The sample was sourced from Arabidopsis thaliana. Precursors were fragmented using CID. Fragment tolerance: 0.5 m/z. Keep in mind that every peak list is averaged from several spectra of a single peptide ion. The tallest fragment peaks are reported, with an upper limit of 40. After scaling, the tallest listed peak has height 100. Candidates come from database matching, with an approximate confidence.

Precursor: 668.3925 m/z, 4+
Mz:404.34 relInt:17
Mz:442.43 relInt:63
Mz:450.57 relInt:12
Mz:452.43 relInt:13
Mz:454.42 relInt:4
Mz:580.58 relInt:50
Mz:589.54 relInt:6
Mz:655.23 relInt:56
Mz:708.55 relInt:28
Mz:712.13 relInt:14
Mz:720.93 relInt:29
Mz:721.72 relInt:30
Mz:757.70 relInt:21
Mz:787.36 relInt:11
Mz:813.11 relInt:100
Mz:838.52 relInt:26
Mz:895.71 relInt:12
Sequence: (itraq8)-VGYTISTDALDALYK(itraq8)K(itraq8)
Est. probability: 0.90
Close rivals: -
Monoisotopic mass: 2669.5408 Da
Explained intensity: 61%
Bond coverage: 6 of 15
Residues whose order the peaks leave open: G2-I5, S6-D11
Marked peaks:
| m/z | ion |
|---|---|
| 442.43 | y2^2+ |
| 580.58 | y4^2+ |
| 404.34 | b1 |
| 838.52 | b5 |
| 720.93 | b11^2+ |
| 813.11 | b13^2+ |
| 712.13 | b11-18^2+ |